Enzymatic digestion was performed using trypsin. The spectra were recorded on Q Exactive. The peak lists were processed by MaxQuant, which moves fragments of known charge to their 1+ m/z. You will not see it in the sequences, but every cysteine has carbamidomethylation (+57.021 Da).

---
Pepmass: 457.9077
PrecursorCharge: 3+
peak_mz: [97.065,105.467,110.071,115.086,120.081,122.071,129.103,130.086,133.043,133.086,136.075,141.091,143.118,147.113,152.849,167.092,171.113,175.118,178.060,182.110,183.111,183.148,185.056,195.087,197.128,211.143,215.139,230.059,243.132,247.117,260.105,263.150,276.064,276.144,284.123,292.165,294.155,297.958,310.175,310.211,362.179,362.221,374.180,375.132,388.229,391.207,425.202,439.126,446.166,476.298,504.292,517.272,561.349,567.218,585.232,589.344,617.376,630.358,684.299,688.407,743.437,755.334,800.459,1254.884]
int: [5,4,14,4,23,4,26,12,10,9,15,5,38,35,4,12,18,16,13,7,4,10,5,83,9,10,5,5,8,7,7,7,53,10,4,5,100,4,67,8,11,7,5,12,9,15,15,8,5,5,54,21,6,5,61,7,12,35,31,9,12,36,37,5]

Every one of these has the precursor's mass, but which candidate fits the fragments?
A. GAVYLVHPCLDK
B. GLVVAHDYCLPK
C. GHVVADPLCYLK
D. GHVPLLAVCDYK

Option: D; peptide: GHVPLLAVCDYK. For the b and y ions, the match counts are 1 for A, 3 for B, 3 for C and 12 for D.

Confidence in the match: very high, 99%
Interpreted peaks:
immonium H	110.071
y1-H2O+	129.103
y1-NH3+	130.086
immonium C(cam)	133.043
immonium Y	136.075
internal-AV-CO	143.118
y1+	147.113
a2+	167.092
internal-AV	171.113
internal-PL-CO	183.148
b2+	195.087
internal-VP	197.128
internal-PL	211.143
internal-VC	260.105
internal-CD	276.064
b3-H2O+	276.144
y2-H2O+	292.165
b3+	294.155
y2+	310.175
internal-VPL	310.211
internal-VCD	375.132
b4+	391.207
y3+	425.202
internal-CDY	439.126
internal-AVCD	446.166
a5+	476.298
b5+	504.292
y4-H2O+	567.218
y4+	585.232
b6+	617.376
y5+	684.299
b7+	688.407
y6+	755.334